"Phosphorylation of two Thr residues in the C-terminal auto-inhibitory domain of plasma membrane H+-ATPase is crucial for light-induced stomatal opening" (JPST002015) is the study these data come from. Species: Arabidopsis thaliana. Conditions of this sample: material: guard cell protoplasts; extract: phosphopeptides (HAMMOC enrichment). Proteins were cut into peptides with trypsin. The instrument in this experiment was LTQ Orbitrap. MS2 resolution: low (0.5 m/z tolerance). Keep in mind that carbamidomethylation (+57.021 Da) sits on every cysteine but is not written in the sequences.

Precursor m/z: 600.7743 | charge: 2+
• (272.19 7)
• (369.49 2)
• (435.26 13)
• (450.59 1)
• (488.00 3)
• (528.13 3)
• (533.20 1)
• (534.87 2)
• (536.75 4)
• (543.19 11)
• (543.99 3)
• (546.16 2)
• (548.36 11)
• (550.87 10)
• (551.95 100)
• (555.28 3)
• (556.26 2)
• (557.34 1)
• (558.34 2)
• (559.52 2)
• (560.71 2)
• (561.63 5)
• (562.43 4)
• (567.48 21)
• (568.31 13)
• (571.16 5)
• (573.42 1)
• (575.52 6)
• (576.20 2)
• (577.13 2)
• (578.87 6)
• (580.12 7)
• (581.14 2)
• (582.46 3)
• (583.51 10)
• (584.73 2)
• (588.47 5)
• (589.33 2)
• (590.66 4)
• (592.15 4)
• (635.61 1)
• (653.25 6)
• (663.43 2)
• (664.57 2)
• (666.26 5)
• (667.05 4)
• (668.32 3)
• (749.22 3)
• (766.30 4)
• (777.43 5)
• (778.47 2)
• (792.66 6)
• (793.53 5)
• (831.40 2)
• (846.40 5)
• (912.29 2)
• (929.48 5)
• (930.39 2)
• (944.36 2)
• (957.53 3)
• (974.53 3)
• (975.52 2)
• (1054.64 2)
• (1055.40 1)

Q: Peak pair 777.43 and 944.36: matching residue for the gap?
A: For a gap of 166.93, the match is serine (S) with phosphorylation, with residue mass 167.00.

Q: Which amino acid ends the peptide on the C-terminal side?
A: R, that is, arginine.

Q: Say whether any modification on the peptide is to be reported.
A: Yes. Modification list: phosphorylation on S3.

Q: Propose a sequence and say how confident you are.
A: KQS[Phospho]NDIYPR
Probability: 99%

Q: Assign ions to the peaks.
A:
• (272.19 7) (y2+)
• (369.49 2) (unassigned)
• (435.26 13) (y3+)
• (450.59 1) (unassigned)
• (488.00 3) (unassigned)
• (528.13 3) (unassigned)
• (533.20 1) (unassigned)
• (534.87 2) (unassigned)
• (536.75 4) (y8++)
• (543.19 11) (unassigned)
• (543.99 3) (unassigned)
• (546.16 2) (unassigned)
• (548.36 11) (y4+)
• (550.87 10) (unassigned)
• (551.95 100) (precursor-H3PO4++)
• (555.28 3) (b5-H3PO4+)
• (556.26 2) (unassigned)
• (557.34 1) (unassigned)
• (558.34 2) (unassigned)
• (559.52 2) (unassigned)
• (560.71 2) (unassigned)
• (561.63 5) (unassigned)
• (562.43 4) (unassigned)
• (567.48 21) (unassigned)
• (568.31 13) (unassigned)
• (571.16 5) (unassigned)
• (573.42 1) (unassigned)
• (575.52 6) (unassigned)
• (576.20 2) (unassigned)
• (577.13 2) (unassigned)
• (578.87 6) (unassigned)
• (580.12 7) (unassigned)
• (581.14 2) (unassigned)
• (582.46 3) (unassigned)
• (583.51 10) (unassigned)
• (584.73 2) (unassigned)
• (588.47 5) (unassigned)
• (589.33 2) (unassigned)
• (590.66 4) (unassigned)
• (592.15 4) (unassigned)
• (635.61 1) (unassigned)
• (653.25 6) (b5+)
• (663.43 2) (unassigned)
• (664.57 2) (unassigned)
• (666.26 5) (unassigned)
• (667.05 4) (unassigned)
• (668.32 3) (b6-H3PO4+)
• (749.22 3) (b6-NH3+)
• (766.30 4) (b6+)
• (777.43 5) (y6+)
• (778.47 2) (y6+ 13C)
• (792.66 6) (unassigned)
• (793.53 5) (unassigned)
• (831.40 2) (b7-H3PO4+)
• (846.40 5) (y7-H3PO4+)
• (912.29 2) (b7-NH3+)
• (929.48 5) (b7+)
• (930.39 2) (b7+ 13C)
• (944.36 2) (y7+)
• (957.53 3) (unassigned)
• (974.53 3) (y8-H3PO4+)
• (975.52 2) (y8-H3PO4+ 13C)
• (1054.64 2) (unassigned)
• (1055.40 1) (unassigned)

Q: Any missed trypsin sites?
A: 1, after K1.

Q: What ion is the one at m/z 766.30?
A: The annotation at m/z 766.30 is b6+, which stands for the first 6 residues (KQSNDI), charge 1+.

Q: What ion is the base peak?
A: m/z 551.95 is labelled precursor-H3PO4++, which refers to the whole peptide after loss of phosphoric acid.